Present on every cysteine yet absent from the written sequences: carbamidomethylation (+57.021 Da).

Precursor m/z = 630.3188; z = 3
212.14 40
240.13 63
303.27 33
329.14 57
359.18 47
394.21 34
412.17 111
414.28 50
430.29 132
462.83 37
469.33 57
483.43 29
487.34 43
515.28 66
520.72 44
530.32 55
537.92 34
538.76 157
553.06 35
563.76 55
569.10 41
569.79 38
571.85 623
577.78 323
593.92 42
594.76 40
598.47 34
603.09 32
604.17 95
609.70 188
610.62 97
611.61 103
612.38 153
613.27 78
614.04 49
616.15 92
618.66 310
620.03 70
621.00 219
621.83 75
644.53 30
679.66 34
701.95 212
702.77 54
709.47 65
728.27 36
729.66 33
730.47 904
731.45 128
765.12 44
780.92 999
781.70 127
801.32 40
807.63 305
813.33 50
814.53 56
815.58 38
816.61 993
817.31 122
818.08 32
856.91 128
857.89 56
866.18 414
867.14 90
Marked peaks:
359.18 y3 +LVK
709.47 y6 +HVN
563.76 y11²⁺
701.95 y13²⁺ +FE
730.47 y14²⁺ +G
780.92 y15²⁺ +T
816.61 y16²⁺ +A
866.18 y17²⁺ +V
577.78 y17³⁺
611.61 y18³⁺ +T
329.14 b4
430.29 b5 +T
487.34 b6 +G
807.63 y16-H2O²⁺
856.91 y17-H2O²⁺
240.13 b3-H2O
412.17 b5-H2O
Matches:
* GTVATGFESDASGHVNLVK 99%
Formula: C81H129N23O29
Calculated mass: 1887.9327 Da
Error: +1.0 ppm
Explained intensity: 56%
Bond coverage: 9 of 18
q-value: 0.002
From protein: monodehydroascorbate reductase (NADH) (KP509_33G027500, A0A8T2QPE0)
Protein positions: 225-243
Organism: Ceratopteris richardii
Precursor neutral mass: 1887.935 Da
Residues the ladder does not order: F7-E8, S9-G13, H14-N16, L17-K19

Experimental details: Sample origin: Ceratopteris richardii. Enzyme: trypsin. The mass spectrometer was Orbitrap Fusion. The fragment scans are low resolution (about ±0.5 m/z).